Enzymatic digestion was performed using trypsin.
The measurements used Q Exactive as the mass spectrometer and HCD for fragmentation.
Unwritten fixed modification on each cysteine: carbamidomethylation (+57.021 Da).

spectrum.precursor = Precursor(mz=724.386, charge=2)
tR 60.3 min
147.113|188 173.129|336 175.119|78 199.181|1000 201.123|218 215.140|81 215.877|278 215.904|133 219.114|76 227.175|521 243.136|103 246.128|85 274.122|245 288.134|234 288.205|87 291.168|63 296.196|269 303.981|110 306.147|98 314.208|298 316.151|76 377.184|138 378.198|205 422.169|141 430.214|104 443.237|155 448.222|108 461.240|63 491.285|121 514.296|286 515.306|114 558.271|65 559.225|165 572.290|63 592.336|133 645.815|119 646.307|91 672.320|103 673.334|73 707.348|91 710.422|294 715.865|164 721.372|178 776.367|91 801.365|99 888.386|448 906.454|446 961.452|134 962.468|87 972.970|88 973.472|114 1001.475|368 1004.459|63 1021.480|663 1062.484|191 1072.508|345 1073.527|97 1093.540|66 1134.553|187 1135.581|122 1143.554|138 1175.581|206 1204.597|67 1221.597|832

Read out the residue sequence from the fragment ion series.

A precursor at m/z 724.386 with charge 2+ means a neutral mass of 1446.757 Da.

y ladder, read from the C-terminal end, beginning with water plus a proton (19.018):
y1 147.113: +128.095 = K
y3 291.168: +144.055 = tentatively G + S, order unknown
y4 378.198: +87.030 = S
y5 491.285: +113.087 = L/I
y6 592.336: +101.051 = T
y7 721.372: +129.036 = E
y9 906.454: +185.082 = tentatively A + N, or G + Q, order unknown
y10 1021.480: +115.026 = D
y11 1134.553: +113.073 = L/I
y12 1221.597: +87.044 = S
Intact peptide (MH+) less the final y ion: 226.17 = a mass that would fit L/I + L/I

b series read N-terminus first; origin at a proton (1.007):
b2 227.175: +226.168 = a mass that would fit L/I + L/I
b3 314.208: +87.033 = S

From these steps alone: [gap 226.168]SLD[gap 185.082]ETLS[gap 144.055]K. Mass does not tell L from I, so L stands for either.

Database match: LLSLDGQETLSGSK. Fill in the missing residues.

226.168 Da is LL, whose residues add up to 226.168.
185.082 Da is GQ, whose residues add up to 185.080.
144.055 Da is GS, whose residues add up to 144.053.
Peptide mass: 1446.757 Da (calculated).

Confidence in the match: firm
Fragment ions: 147.113 y1; 173.129 LS-CO internal; 199.181 a2; 201.123 LS internal; 215.140 TL internal; 227.175 b2; 291.168 y3; 296.196 b3-H2O; 314.208 b3; 316.151 SLD internal; 378.198 y4; 491.285 y5; 592.336 y6; 721.372 y7; 906.454 y9; 1004.459 y10-NH3; 1021.480 y10; 1134.553 y11; 1221.597 y12
Apparently also in the isolation window: GTFAALSELHCDK (2+), giving 306.147 b3; 377.184 b4; 422.169 y3; 448.222 b5; 559.225 y4; 888.386 y7; 1001.475 y8; 1072.508 y9; 1143.554 y10